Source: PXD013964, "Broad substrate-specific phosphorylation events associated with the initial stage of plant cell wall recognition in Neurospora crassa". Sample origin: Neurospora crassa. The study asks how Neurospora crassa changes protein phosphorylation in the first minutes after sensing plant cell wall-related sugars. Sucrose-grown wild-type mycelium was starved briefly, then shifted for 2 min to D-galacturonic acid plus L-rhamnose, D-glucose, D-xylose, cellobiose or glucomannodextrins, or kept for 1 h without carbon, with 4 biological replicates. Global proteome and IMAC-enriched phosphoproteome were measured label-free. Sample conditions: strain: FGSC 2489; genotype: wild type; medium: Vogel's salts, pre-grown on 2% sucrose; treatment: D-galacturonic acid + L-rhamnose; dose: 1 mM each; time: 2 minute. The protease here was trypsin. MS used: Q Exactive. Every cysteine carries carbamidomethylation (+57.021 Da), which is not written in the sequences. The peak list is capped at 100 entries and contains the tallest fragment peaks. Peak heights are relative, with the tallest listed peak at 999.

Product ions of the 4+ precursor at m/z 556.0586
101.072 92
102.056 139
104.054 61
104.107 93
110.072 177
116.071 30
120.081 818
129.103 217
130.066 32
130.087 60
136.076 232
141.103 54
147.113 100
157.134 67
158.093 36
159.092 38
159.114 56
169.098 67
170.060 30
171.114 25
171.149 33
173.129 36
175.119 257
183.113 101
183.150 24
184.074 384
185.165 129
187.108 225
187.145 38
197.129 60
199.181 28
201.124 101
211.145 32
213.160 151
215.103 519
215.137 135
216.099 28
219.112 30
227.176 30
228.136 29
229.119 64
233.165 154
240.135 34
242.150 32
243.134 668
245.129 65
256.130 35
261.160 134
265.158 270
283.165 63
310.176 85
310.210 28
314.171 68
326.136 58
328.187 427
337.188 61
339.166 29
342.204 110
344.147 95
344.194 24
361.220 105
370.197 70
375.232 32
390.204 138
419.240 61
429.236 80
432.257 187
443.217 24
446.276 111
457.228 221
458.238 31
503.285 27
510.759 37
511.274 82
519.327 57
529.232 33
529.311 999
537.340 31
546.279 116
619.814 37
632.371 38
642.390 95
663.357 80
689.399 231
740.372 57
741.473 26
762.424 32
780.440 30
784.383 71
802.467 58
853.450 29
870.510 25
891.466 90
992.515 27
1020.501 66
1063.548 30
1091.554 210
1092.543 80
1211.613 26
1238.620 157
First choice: VYRPFVEEAFLEVLPASVR
Estimated probability: 0.99
Alternatives: none
Modified residues: none | Mass error: +4.9 ppm | Matched intensity: 40% | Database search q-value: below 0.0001 | Protein match: assimilatory sulfite reductase (NADPH) (cys-2, Q7RZE3) | Protein's organism: Neurospora crassa | Residues the ladder does not order: V1-R3, S17-V18
Interpreted peaks: y5 at 529.311, immonium F at 120.081, y5(2+) at 265.158, y1 at 175.119, immonium Y at 136.076, b9 at 1091.554, y4 at 432.257, b10 at 1238.620, immonium E at 102.056, int(FLE) at 390.204, b9(2+) at 546.279, int(LEV) at 342.204, y3 at 361.220, y6 at 642.390, b7 at 891.466, b5 at 663.357, b8 at 1020.501, b2-H2O at 245.129, b3 at 419.240, b8(2+) at 510.759, b10(2+) at 619.814, y1-NH3 at 158.093, int(PAS) at 256.130, b6 at 762.424, y15(2+) at 853.450, int(VLP) at 310.210, a8 at 992.515, y7 at 741.473, y8 at 870.510, y3-NH3 at 344.194